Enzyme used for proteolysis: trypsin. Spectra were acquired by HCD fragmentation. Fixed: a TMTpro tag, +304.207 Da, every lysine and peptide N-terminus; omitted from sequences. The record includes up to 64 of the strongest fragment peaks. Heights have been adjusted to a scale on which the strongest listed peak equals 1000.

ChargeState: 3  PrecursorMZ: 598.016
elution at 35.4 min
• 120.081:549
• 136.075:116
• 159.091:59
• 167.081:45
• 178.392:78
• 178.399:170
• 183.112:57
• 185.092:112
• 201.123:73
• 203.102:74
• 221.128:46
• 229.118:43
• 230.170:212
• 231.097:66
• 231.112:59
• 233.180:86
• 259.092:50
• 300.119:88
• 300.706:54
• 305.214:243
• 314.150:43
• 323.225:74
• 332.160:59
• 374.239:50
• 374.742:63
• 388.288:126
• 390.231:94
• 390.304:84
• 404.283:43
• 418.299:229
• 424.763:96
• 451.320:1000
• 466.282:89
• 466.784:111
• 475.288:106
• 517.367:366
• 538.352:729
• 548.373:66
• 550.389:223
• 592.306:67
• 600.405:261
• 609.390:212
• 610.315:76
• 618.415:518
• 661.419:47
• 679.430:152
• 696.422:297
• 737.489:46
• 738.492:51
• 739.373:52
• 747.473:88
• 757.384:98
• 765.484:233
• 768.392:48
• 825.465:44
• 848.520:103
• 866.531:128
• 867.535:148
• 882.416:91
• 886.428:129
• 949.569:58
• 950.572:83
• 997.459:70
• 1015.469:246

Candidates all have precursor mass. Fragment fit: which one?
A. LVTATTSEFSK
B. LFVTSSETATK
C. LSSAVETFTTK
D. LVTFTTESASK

Answer: D
Matches (b and y ions) = 5 for A, 3 for B, 2 for C and 10 for D.

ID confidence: very high, 99%
Interpreted peaks: y1 at 451.32, y2 at 538.35, F immonium at 120.08, b3 at 618.42, b2 at 517.37, y4 at 696.42, b3-H2O at 600.41, cleaved tag at 305.21, b4 at 765.48, b1 at 418.30, y3 at 609.39, b5 at 866.53, int(TT-H2O) at 185.09, b5-H2O at 848.52, b4-H2O at 747.47, a1 at 390.30, int(TT) at 203.10, int(VT) at 201.12, int(TE) at 231.10, b6-H2O at 949.57, int(VT-H2O) at 183.11, a4 at 737.49, y5 at 825.47